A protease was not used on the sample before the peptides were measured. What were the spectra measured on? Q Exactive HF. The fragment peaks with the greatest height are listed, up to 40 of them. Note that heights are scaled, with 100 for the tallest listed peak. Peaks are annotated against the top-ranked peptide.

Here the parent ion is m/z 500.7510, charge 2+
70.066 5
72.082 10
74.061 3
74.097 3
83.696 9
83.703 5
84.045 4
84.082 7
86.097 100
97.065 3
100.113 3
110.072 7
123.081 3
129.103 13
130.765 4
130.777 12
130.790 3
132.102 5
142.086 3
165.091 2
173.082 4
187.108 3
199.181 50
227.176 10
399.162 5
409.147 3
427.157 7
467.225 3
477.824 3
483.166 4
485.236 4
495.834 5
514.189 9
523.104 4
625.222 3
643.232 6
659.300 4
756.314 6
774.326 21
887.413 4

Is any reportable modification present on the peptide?
None.

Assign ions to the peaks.
132.102 (y1 +L), 485.236 (y4 +HSE), 659.300 (y6 +SS), 774.326 (y7 +D), 887.413 (y8 +L), 227.176 (b2 +LL), 467.225 (y4-H2O), 756.314 (y7-H2O), 199.181 (a2), 399.162 (int. SSHS), 427.157 (int. DSSH), 84.045 (imm E-H2O), 86.097 (imm L/I), 110.072 (imm H)

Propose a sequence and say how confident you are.
LLDSSHSEL
P(correct): 99%

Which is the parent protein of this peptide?
Protein PML (PML, P29590), residues 217 to 225.

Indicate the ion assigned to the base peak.
m/z 86.097 corresponds to imm L/I, i.e. the immonium ion of leucine or isoleucine.